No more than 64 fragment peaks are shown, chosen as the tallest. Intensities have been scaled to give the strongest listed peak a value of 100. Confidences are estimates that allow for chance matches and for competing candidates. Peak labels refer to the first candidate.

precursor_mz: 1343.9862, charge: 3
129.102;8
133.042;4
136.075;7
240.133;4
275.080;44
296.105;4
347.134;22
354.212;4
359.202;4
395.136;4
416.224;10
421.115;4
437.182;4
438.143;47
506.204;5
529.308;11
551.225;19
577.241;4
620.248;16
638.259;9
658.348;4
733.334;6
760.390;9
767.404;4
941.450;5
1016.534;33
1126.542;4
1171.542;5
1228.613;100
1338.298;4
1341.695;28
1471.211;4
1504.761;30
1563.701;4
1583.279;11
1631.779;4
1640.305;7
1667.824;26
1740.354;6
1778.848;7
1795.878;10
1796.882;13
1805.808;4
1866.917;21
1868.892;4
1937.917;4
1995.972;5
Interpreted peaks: 133.042 -> imm. C(cam), 136.075 -> imm. Y, 275.080 -> b2, 354.212 -> int(PQK), 359.202 -> y3, 416.224 -> y4, 437.182 -> int(C(+57.02)YL), 438.143 -> b3, 529.308 -> y5, 551.225 -> b4, 620.248 -> b5-H2O, 638.259 -> b5, 658.348 -> y6, 733.334 -> b6-H2O, 1016.534 -> y10, 1228.613 -> y12, 1338.298 -> precursor-NH3+++, 1341.695 -> y13, 1504.761 -> y14, 1563.701 -> b13, 1583.279 -> y28++, 1631.779 -> y29-NH3++, 1640.305 -> y29++, 1667.824 -> y15, 1740.354 -> y31++, 1778.848 -> y16-NH3, 1795.878 -> y16, 1796.882 -> y32++, 1866.917 -> y17
Sequence: (+43.01)-AC(+57.02)YLSINPQKDETLETEKAQYYLPDGSTIEIGPSR (prob. 99%)
Modifications: carbamylation on the N-terminus and carbamidomethylation on C2 | Monoisotopic mass: 4028.9313 Da | Precursor mass error: +1.3 ppm | Bond coverage: 18 of 34 | Source protein: Alpha-centractin (ACTR1A, P61163) | Location: 221-255 | Order not fixed by the main ion series: A1-C2, P8-T13, L14-K18, P24-D25, G26-I29, P33-R35

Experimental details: Biological source: Homo sapiens. Recorded for this sample: clinical group: histologically normal; time: fetal; material: testis; extract: basic reversed-phase peptide fractionation; method: basic reversed-phase fractionation, LTQ Orbitrap Elite; fraction: 08. Protein cleavage by trypsin. Dissociation method: HCD.